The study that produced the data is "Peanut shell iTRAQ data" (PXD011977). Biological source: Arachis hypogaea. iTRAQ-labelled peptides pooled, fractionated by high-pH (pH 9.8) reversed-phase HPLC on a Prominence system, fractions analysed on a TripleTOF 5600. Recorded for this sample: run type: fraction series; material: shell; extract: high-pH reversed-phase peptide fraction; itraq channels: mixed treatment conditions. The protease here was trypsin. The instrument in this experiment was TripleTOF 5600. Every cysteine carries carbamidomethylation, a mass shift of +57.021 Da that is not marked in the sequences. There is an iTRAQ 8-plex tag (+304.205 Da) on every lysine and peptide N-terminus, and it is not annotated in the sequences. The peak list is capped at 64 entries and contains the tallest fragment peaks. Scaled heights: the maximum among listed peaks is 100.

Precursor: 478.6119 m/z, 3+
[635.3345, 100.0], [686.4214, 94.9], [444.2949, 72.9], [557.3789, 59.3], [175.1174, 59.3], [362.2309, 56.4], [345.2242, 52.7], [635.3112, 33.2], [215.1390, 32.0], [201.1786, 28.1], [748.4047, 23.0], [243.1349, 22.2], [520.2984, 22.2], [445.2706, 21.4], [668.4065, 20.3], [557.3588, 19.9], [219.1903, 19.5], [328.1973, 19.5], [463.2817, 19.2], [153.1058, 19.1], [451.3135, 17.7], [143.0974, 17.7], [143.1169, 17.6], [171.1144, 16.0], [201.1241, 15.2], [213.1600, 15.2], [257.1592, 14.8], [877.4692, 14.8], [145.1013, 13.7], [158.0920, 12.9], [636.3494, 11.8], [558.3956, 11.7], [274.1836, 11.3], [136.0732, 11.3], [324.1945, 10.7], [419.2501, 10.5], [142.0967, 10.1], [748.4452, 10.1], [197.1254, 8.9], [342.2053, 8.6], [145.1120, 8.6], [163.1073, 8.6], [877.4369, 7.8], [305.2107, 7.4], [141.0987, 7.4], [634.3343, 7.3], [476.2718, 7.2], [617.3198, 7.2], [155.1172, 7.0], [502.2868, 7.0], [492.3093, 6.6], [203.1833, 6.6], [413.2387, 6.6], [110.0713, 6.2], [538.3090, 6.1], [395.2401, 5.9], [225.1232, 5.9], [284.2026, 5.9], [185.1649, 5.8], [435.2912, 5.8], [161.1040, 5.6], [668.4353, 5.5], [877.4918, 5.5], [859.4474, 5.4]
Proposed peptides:
#1 GTGN[Deamidated]LELVAVR, probability 0.99
Formula: C55[13C]7H108N17[15N]O20
Share of listed intensity explained: 69%
Cleavages seen: 10 of 10
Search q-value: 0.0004
Residues whose order the peaks leave open: none
Fragment ions: 175.1174 = y1, 274.1836 = y2, 345.2242 = y3, 444.2949 = y4, 557.3789 = y5, 686.4214 = y6, 362.2309 = b1, 463.2817 = b2, 520.2984 = b3, 635.3345 = b4, 748.4047 = b5, 877.4692 = b6, 158.0920 = y1-NH3, 257.1592 = y2-NH3, 328.1973 = y3-NH3, 668.4065 = y6-H2O, 445.2706 = b2-H2O, 502.2868 = b3-H2O, 617.3198 = b4-H2O, 859.4474 = b6-H2O, 435.2912 = a2, 492.3093 = a3, 143.1169 = int. VA-CO, 171.1144 = int. VA, 185.1649 = int. LV-CO, 213.1600 = int. LV, 215.1390 = int. LE-CO, 225.1232 = int. LE-H2O, 243.1349 = int. LE, 413.2387 = int. ELVA, 305.2107 = cleaved tag